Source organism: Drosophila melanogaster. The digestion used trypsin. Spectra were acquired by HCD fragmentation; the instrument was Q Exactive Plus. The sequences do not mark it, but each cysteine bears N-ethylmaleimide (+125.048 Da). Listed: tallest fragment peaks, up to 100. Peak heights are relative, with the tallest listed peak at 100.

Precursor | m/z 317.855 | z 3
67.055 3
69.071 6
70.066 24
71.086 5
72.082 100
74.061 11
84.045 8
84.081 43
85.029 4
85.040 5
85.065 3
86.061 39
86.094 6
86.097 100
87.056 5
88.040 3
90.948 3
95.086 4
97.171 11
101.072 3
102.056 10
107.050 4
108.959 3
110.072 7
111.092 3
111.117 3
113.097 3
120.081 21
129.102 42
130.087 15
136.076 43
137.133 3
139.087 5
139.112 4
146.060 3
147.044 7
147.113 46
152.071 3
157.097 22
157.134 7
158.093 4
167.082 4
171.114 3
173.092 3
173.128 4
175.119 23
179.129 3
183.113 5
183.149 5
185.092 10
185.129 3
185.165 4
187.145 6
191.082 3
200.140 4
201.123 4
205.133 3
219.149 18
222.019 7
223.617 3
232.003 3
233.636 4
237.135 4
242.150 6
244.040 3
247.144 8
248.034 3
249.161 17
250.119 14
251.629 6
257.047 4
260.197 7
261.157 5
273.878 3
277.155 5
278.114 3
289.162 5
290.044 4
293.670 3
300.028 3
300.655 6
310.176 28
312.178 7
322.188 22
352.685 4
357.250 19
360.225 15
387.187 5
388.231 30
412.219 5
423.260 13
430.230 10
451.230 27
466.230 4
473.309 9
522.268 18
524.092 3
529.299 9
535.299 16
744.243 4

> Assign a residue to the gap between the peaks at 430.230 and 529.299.
Observed difference: 99.069. Matching residue: valine (V). Residue mass: 99.068.

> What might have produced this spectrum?
KATEVIYK
Reliability: 95%
Other contenders: none found

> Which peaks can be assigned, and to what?
immonium V 72.082, y1^2 74.061, immonium E-18 84.045, immonium K-17 84.081, immonium L/I 86.097, immonium E 102.056, y1-18 129.102, y1-17 130.087, immonium Y 136.076, y1 147.113, b2-17 183.113, b2 200.140, y2 310.176, p-17^3 312.178, b4-18 412.219, y3 423.260, b4 430.230, b5 529.299

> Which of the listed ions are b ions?
b2, b4 and b5.

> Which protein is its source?
ADP,ATP carrier protein (sesB, Q26365), residues 259 to 266.

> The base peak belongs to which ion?
The signal at m/z 86.097 corresponds to immonium L/I, namely the immonium ion of leucine or isoleucine.